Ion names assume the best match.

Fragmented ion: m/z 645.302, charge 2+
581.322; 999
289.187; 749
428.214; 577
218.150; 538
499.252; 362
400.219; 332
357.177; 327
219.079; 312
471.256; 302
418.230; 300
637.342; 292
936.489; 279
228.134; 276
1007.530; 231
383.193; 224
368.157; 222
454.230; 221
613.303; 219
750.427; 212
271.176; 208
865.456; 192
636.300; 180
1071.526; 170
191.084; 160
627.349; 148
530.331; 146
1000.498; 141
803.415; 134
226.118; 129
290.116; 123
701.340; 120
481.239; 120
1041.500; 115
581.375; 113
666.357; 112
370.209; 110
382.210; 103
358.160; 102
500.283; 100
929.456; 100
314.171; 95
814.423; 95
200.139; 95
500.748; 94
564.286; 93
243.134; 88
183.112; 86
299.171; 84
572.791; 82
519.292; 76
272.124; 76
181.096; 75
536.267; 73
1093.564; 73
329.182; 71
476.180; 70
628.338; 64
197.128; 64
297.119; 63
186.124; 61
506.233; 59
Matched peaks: 564.286 (y4), 701.340 (y5), 814.423 (y6), 929.456 (y7), 1000.498 (y8), 500.748 (y8 2+), 1071.526 (y9), 536.267 (y9 2+), 219.079 (b2), 290.116 (b3), 476.180 (b5), 500.283 (y4-CH4SO), 637.342 (y5-CH4SO), 750.427 (y6-CH4SO), 865.456 (y7-CH4SO), 936.489 (y8-CH4SO), 1007.530 (y9-CH4SO), 226.118 (b3-CH4SO), 191.084 (a2), 613.303 (p-CH4SO 2+), 636.300 (p-H2O 2+)
Leading candidate: M(+15.99)AAADLHELM(+15.99)R, probability 99%
Mods: oxidation on M1 and oxidation on M10 | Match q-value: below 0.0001 | Neutral mass: 1288.589 Da | Residues the ladder does not order: M1-A2, E8-R11

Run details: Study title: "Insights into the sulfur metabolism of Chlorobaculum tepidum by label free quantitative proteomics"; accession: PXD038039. The origin of the sample is Chlorobaculum tepidum TLS. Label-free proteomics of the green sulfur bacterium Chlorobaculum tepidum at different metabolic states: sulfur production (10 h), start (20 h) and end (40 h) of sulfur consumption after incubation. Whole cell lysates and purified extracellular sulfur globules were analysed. Sample details: material: whole cell lysate; time: 40 hours post incubation. Digestion: trypsin. The technique used to fragment the peptides was HCD.